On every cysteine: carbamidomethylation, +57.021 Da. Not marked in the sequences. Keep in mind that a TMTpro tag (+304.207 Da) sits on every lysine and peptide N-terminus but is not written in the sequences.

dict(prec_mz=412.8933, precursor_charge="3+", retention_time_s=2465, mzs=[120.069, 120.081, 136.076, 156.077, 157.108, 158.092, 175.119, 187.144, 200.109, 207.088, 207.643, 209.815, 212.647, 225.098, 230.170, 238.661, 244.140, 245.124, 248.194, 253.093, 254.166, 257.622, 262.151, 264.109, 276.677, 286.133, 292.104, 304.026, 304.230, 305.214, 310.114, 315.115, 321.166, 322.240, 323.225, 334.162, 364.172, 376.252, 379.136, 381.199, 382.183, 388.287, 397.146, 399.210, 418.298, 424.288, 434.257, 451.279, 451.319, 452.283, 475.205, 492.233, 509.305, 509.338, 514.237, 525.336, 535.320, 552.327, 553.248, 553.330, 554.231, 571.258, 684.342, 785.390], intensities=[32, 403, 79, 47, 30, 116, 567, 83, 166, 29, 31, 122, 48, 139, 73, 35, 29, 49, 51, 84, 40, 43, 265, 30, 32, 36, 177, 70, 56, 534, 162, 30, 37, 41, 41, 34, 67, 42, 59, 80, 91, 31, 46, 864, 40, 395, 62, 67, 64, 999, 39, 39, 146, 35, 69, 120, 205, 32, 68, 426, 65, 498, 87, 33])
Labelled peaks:
y1	175.119
y2	262.151
y3	399.210
y3^2	200.109
y4	514.237
y4^2	257.622
y5	571.258
y5^2	286.133
y6	684.342
y7	785.390
b1	452.283
b2	553.330
y1-18	157.108
y1-17	158.092
y2-18	244.140
y2-17	245.124
y3-18	381.199
y3-17	382.183
y5-18	553.248
y5-17	554.231
y6-17^2	334.162
b2-18	535.320
a1	424.288
a2	525.336
internal HS-18	207.088
internal HS	225.098
internal DH	253.093
internal GDH	310.114
internal GDHS	397.146
Imm-F	120.081
cleaved tag	305.214
Assignment: FTIGDHSR
Confidence in the match: near certain, 99%
Modifications: only the fixed ones
Elemental formula: C48[13C]7H86N14[15N]2O16
Monoisotopic mass: 1235.6583 Da
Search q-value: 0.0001
Source protein: WD repeat-containing protein 1 (Wdr1, Q5RKI0)
Residues: 183-190
Species: Rattus norvegicus
Residues the ladder does not order: none

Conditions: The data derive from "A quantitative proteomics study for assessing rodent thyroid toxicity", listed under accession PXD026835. Species sampled: Rattus norvegicus. Experimental condition: strain: Wistar (RjHan:WI), male; material: liver; fraction: 2. Proteins were digested with trypsin. Note that the data were acquired on Q Exactive HF with HCD fragmentation.